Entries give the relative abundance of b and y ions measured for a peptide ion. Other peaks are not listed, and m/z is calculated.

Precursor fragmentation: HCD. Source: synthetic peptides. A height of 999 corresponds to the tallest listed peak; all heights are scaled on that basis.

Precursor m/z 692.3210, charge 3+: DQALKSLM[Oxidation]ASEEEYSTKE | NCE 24
916.44(999) y16^2+
244.09(669) b2
148.06(360) y1
880.92(360) y15^2+
627.30(330) y5
885.38(300) y7
315.13(260) b3
464.24(240) y4
1014.43(210) y8
824.37(170) y14^2+
276.16(140) y2
724.83(140) b13^2+
1101.46(140) y9
452.23(120) b8^2+
531.27(120) b10^2+
377.20(110) y3
428.21(110) b4
487.75(110) b9^2+
903.46(110) b8
974.50(100) b9
1172.50(90) y10
595.79(70) b11^2+
551.23(50) y9^2+
806.36(40) b14^2+
1061.53(30) b10
507.72(20) y8^2+

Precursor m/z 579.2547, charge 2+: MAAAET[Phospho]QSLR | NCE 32
203.08(999) b2
274.12(749) b3
175.12(649) y1
955.42(639) y8
884.39(490) y7
1026.46(410) y9
503.29(320) y4
375.24(240) y3
813.35(190) y6
442.70(170) y7^2+

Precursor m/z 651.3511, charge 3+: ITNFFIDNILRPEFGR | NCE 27
869.46(999) y14^2+
738.90(809) y12^2+
919.98(480) y15^2+
812.44(420) y13^2+
665.37(400) y11^2+
215.14(200) b2
551.31(200) y9^2+
608.83(200) y10^2+
860.96(80) b14^2+
329.18(70) b3
476.25(40) b4
175.12(20) y1
381.21(20) y6^2+
623.32(20) b5
761.41(20) y6
437.75(10) y7^2+

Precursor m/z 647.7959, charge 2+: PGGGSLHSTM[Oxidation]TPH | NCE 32
253.13(999) y2
156.08(480) y1
606.30(270) b7
826.35(220) y7
689.29(210) y6
599.27(190) y12^2+
269.12(140) b4
1042.46(140) b11
570.76(130) y11^2+
356.16(120) b5
354.18(90) y3
469.24(90) b6
693.33(90) b8
941.41(90) b10
155.08(70) b2
602.26(70) y5
212.10(60) b3
413.68(40) y7^2+
521.73(40) b11^2+
939.44(40) y8
1197.53(40) y12
471.21(30) b10^2+
570.26(30) b12^2+
794.38(30) b9
501.21(20) y4

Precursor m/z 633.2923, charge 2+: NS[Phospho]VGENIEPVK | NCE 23
885.47(999) y8
343.23(490) y3
984.54(210) y9
472.28(200) y4
699.40(200) y6
282.05(150) b2
828.45(100) y7
147.11(90) y1
923.35(80) b8
585.36(70) y5
381.12(60) b3
438.14(40) b4
492.77(40) y9^2+
567.18(40) b5
794.31(40) b7
1119.47(30) b10
246.18(20) y2
681.22(20) b6

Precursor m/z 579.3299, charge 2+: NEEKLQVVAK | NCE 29
147.11(999) y1
218.15(909) y2
244.09(829) b2
914.57(709) y8
657.43(629) y6
785.52(579) y7
457.79(400) y8^2+
544.35(380) y5
742.37(360) b6
317.22(340) y3
841.44(300) b7
416.29(170) y4
940.51(160) b8
373.14(140) b3
393.27(100) y7^2+

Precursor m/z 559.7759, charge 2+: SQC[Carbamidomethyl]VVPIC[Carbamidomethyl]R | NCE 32
545.29(999) y4
903.45(689) y7
644.35(539) y5
216.10(380) b2
743.42(340) y6
376.13(210) b3
475.20(70) b4
175.12(60) y1
335.15(30) y2
273.15(20) y4^2+
448.23(20) y3
452.23(10) y7^2+
574.27(10) b5

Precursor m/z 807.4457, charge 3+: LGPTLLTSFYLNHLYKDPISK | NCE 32
444.28(999) y4
913.48(899) y15^2+
970.02(679) y16^2+
234.14(450) y2
171.11(290) b2
1026.56(280) y17^2+
147.11(250) y1
850.47(250) y7
862.95(230) y14^2+
1077.09(170) y18^2+
1100.61(170) y9
559.31(160) y5
963.55(150) y8
687.40(130) y6
1214.65(130) y10
369.21(110) b4
482.30(110) b5
819.44(110) y13^2+
1154.12(110) y20^2+
607.83(100) y10^2+
1327.74(90) y11
1490.80(80) y12
268.17(70) b3

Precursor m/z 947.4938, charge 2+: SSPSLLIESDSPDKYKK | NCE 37
865.48(999) y7
1196.58(869) y10
1309.66(799) y11
566.37(759) y4
1067.54(559) y9
1422.75(519) y12
778.45(500) y6
275.21(340) y2
147.11(300) y1
438.27(300) y3
359.16(280) b4
272.12(210) b3
472.24(200) b5
175.07(180) b2
585.32(180) b6
980.50(180) y8
1622.86(130) y14
860.46(120) y15^2+

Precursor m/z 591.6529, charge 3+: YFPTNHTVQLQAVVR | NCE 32
731.91(999) y13^2+
813.49(270) y7
912.56(270) y8
1013.61(270) y9
572.35(250) y5
444.29(240) y4
311.14(170) b2
685.44(160) y6
175.12(130) y1
683.38(110) y12^2+
632.86(90) y11^2+
1150.67(90) y10
805.44(70) y14^2+
274.19(60) y2
373.26(60) y3
575.84(60) y10^2+
343.22(30) y6^2+
1264.71(30) y11

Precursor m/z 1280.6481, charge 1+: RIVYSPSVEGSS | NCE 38
662.30(999) y7
1031.55(999) b9
270.19(629) b2
619.36(592) b5
532.32(555) b4
369.26(518) b3
1175.61(444) b11
803.44(222) b7
1088.57(222) b10
379.15(185) y4
478.21(185) y5

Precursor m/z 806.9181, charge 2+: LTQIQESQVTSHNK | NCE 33
1157.55(999) y10
343.20(853) b3
1029.50(819) y9
586.29(752) y5
900.45(730) y8
1270.64(629) y11
485.25(449) y4
398.21(359) y3
261.16(314) y2
685.36(303) y6
456.28(236) b4
750.38(236) y13^2+
699.85(191) y12^2+
215.14(168) b2
813.42(157) y7
635.82(135) y11^2+
579.28(123) y10^2+
1398.70(112) y12
147.11(79) y1
713.38(67) b6
584.34(56) b5
800.41(45) b7
928.47(34) b8

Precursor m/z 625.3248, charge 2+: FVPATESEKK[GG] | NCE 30
502.26(999) y8^2+
1003.51(320) y8
835.42(210) y6
906.45(100) y7
247.14(70) b2
605.33(60) y4
734.37(50) y5
261.16(30) y1
389.25(30) y2
518.29(20) y3
418.21(10) y6^2+

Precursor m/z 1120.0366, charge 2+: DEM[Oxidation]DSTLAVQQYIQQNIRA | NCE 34
1261.66(999) y10
729.40(989) y6
507.14(619) b4
842.48(549) y7
601.34(539) y5
473.28(490) y4
1005.55(480) y8
246.16(470) y2
1133.61(470) y9
392.11(440) b3
1360.73(430) y11
1431.77(360) y12
879.34(230) b8
359.24(210) y3
594.17(170) b5
245.08(160) b2
808.30(150) b7
695.22(100) b6
978.41(80) b9
1544.85(70) y13